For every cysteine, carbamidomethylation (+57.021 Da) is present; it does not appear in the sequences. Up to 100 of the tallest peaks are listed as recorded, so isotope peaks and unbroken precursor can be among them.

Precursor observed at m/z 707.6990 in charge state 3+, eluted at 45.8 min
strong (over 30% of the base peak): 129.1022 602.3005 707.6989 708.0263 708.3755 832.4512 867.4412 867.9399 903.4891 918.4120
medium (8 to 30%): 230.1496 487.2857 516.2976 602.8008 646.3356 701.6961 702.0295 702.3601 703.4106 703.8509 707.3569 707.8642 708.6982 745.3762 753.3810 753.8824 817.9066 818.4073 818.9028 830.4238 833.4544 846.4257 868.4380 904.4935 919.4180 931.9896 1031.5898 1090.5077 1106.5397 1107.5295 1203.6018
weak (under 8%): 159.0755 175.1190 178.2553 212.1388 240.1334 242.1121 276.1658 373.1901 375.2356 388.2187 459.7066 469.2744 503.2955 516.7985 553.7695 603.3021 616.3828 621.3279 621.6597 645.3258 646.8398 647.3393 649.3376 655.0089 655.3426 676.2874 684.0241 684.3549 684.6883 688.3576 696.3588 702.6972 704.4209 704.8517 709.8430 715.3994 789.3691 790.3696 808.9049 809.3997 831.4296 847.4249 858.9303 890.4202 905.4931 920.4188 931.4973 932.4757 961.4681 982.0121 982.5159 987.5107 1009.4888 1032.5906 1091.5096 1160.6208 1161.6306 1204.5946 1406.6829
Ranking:
1) ASTKVEVDMEKAESLQVTR (almost certain)
Modifications: none; Formula: C88H153N25O33S; Calculated mass: 2120.0783 Da; Error: -1.5 ppm; Matched intensity: 58%; Backbone bonds with an ion: 18 of 18; Species: Mus musculus; Stretches of unproven order: none
Ion assignments: b2 (159.0755), y1 (175.1190), int(TK-H2O) (212.1388), int(TK) (230.1496), b3-H2O (242.1121), y2 (276.1658), y3 (375.2356), b4 (388.2187), b5-H2O (469.2744), b5 (487.2857), y4 (503.2955), y9²⁺ (516.2976), y9²⁺ iso1 (516.7985), y5 (616.3828), y16³⁺ (621.3279), y16³⁺ iso1 (621.6597), b12²⁺ (645.3258), y11²⁺ (646.3356), y11²⁺ iso1 (646.8398), y11²⁺ iso2 (647.3393), y17³⁺ (655.0089), y17³⁺ iso1 (655.3426), y18³⁺ (684.0241), y18³⁺ iso1 (684.3549), y18³⁺ iso2 (684.6883), prec-H2O³⁺ (701.6961), prec-H2O³⁺ iso1 (702.0295), prec-H2O³⁺ iso2 (702.3601), prec-H2O³⁺ iso3 (702.6972), y6 (703.4106), y12²⁺ (703.8509), prec³⁺ (707.6989), b13²⁺ (709.8430), b7 (715.3994), y13²⁺ (753.3810), y13²⁺ iso1 (753.8824), y14-H2O²⁺ (808.9049), y14-NH3²⁺ (809.3997), y14²⁺ (817.9066), y14²⁺ iso1 (818.4073), y14²⁺ iso2 (818.9028), b8 (830.4238), b8 iso1 (831.4296), y7 (832.4512), y7 iso1 (833.4544), y15-NH3²⁺ (858.9303), y15²⁺ (867.4412), y15²⁺ iso1 (867.9399), y15²⁺ iso2 (868.4380), y8 (903.4891), y8 iso1 (904.4935), y8 iso2 (905.4931), y16²⁺ (931.4973), b9 (961.4681), y17²⁺ (982.0121), y17²⁺ iso1 (982.5159), y9 (1031.5898), y9 iso1 (1032.5906), b10 (1090.5077), b10 iso1 (1091.5096), y10 (1160.6208), y10 iso1 (1161.6306), y12 (1406.6829)

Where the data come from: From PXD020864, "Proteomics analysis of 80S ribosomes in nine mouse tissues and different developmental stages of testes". The sample is from Mus musculus. Sample conditions: material: kidney; time: adult; extract: 80S ribosome (monosome) proteins. Enzymatic digestion was performed using trypsin. Tandem mass spectra were obtained on Orbitrap Fusion Lumos by means of HCD fragmentation.